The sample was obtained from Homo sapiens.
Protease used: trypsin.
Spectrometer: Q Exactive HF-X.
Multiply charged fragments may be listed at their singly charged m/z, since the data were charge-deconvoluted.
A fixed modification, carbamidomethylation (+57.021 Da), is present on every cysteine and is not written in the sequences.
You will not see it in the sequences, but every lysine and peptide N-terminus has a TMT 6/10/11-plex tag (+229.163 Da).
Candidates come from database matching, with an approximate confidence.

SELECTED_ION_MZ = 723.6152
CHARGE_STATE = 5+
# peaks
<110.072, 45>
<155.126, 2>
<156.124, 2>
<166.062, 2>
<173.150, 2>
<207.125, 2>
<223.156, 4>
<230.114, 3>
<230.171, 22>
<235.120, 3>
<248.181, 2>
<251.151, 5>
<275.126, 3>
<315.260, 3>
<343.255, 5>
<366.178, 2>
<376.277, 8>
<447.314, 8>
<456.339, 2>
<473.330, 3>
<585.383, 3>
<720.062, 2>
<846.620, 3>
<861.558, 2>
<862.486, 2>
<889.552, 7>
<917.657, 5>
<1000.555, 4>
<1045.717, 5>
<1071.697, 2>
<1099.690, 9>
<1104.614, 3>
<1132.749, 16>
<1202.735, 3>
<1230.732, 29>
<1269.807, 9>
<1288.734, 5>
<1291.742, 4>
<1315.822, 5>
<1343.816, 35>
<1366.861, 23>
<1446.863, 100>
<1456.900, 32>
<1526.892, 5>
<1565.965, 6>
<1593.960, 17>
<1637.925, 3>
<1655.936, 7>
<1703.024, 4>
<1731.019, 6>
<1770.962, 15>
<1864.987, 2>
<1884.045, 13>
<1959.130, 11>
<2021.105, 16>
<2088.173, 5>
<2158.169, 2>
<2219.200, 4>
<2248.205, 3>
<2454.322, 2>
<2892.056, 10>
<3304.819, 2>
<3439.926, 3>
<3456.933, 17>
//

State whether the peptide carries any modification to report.
No reportable modification.

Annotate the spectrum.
{"376.277": "y1", "846.620": "y3", "917.657": "y4", "1045.717": "y5", "1132.749": "y6", "1269.807": "y7", "1366.861": "y8", "1526.892": "y9", "1655.936": "y10", "1770.962": "y11", "1884.045": "y12", "2021.105": "y13", "2158.169": "y14", "720.062": "y14^3", "889.552": "b4", "1099.690": "b6", "1230.732": "b7", "1343.816": "b8", "1456.900": "b9", "1593.960": "b10", "1731.019": "b11", "1959.130": "b13", "2088.173": "b14", "2248.205": "b15", "1637.925": "y10-H2O", "861.558": "a4", "1071.697": "a6", "1202.735": "a7", "1315.822": "a8", "1565.965": "a10", "1703.024": "a11", "207.125": "internal PH-CO", "223.156": "internal IH-CO", "235.120": "internal PH", "251.151": "internal IH", "275.126": "internal HH", "366.178": "internal HLD", "110.072": "Imm-H", "230.171": "intact tag"}

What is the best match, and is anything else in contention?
{"TSNKPLMIIHHLDECPHSQALKK": "very high, 99%"}